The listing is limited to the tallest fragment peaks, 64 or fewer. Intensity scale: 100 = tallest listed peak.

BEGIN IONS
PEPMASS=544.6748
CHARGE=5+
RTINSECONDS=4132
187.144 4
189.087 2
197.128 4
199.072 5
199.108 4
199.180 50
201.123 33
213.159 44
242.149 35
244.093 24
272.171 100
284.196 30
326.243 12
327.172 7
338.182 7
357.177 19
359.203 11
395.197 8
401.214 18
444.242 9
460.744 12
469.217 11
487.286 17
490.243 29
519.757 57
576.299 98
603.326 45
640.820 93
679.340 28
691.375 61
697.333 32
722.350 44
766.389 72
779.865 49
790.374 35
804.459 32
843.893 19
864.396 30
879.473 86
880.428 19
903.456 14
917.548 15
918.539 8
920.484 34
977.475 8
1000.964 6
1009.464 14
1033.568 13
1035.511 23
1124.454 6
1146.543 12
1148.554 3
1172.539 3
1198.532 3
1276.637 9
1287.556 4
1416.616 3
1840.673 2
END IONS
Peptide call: LQDLLHEALQDYELSQRHEEPR (99%)
PTMs: none; Formula: C117H183N35O40; Monoisotopic mass: 2718.3362 Da; Precursor mass error: +0.5 ppm; Explained intensity: 45%; Bond coverage: 11 of 21; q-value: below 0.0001; From protein: Steroid hormone receptor ERR2 (Esrrb, Q61539); Residues whose order the peaks leave open: L1-Q2, L4-A8, S15-E19, P21-R22
Labelled peaks: 201.123: LS internal; 242.149: b2+; 244.093: QD internal; 272.171: y2+; 357.177: b3+; 401.214: y3+; 460.744: b8++; 519.757: y8++; 576.299: y9++; 640.820: y10++; 722.350: y11++; 779.865: y12++; 843.893: y13++; 903.456: b8-NH3+; 920.484: b8+; 1033.568: b9+

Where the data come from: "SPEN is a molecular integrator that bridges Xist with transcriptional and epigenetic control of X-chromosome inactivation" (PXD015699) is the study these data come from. Organism(s): Mus musculus. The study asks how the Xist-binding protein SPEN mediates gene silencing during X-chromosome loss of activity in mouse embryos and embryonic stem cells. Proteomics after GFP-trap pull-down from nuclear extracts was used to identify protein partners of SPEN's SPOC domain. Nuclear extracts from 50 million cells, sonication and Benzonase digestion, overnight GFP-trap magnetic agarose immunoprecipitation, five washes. Sample details: material: nuclear extract; extract: GFP-trap immunoprecipitate. Digestion was done with trypsin. Spectra were acquired by HCD fragmentation; the instrument was Q Exactive HF-X.